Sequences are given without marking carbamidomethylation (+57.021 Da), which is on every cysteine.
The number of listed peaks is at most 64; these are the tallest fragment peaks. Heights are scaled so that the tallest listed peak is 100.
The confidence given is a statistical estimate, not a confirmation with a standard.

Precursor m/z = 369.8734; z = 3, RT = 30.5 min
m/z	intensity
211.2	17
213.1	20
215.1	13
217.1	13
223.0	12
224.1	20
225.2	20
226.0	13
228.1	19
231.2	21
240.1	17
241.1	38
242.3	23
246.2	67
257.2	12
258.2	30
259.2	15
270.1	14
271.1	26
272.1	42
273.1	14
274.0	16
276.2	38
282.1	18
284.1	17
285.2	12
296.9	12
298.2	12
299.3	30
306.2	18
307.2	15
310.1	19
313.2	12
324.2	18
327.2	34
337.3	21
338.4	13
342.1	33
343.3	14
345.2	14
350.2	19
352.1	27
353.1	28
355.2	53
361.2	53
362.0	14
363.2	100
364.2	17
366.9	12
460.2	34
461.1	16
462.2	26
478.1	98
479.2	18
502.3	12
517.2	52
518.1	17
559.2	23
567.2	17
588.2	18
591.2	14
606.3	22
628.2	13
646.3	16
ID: KFSDLGVDVK (prob. 99%)
Molecular formula: C50H82N12O16 | Precursor mass error: +1.1 ppm | Matched intensity: 34% | Protein match: Uncharacterized protein YqjE (yqjE, P54542) | Residues: 34-43 | Residues whose order the peaks leave open: K1-F2, V9-K10
Annotated peaks: 363.2 [b3]; 478.1 [b4]; 246.2 [y2]; 361.2 [y3]; 517.2 [y5]; 276.2 [b2]; 460.2 [y4]; 479.2 [b4+i]; 518.1 [y5+i]; 364.2 [b3+i]; 362.0 [y3+i]; 591.2 [b5]

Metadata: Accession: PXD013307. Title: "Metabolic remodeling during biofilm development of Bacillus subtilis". The specimen is from Bacillus subtilis subsp. subtilis NCIB 3610 = ATCC 6051 = DSM 10. Recorded for this sample: strain: NCIB 3610; material: pellicle biofilm cells; time: 28 h. The peptides result from digestion with trypsin. The technique used to fragment the peptides was HCD. MS2 resolution: low (0.5 m/z tolerance).